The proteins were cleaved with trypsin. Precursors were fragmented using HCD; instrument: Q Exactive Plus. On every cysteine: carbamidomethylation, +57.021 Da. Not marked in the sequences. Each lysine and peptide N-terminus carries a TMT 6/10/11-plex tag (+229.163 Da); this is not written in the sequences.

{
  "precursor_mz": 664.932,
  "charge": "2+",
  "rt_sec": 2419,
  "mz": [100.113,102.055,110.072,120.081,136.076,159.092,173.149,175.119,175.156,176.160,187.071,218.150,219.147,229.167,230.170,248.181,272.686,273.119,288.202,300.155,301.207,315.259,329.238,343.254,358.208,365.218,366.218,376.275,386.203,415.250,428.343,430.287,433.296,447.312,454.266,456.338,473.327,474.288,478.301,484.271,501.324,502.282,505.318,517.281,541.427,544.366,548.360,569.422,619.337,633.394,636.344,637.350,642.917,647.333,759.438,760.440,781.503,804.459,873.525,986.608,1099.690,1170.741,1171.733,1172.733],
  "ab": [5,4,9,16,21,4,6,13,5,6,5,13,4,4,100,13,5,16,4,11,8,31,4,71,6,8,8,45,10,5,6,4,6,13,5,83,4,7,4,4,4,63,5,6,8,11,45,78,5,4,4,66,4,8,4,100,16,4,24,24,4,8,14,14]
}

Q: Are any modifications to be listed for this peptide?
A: Modifications to report: none.

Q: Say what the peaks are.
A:
tag ion	230.170
y5	760.440
b2	456.338
b3	569.422
b1	343.254
y3	548.360
y1	376.275
a1	315.259
y6	873.525
y7	986.608
b5	781.503
y2	447.312
a3	541.427
a2	428.343
y2-NH3	430.287

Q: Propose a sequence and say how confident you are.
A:
  IIIPDTAK, 99%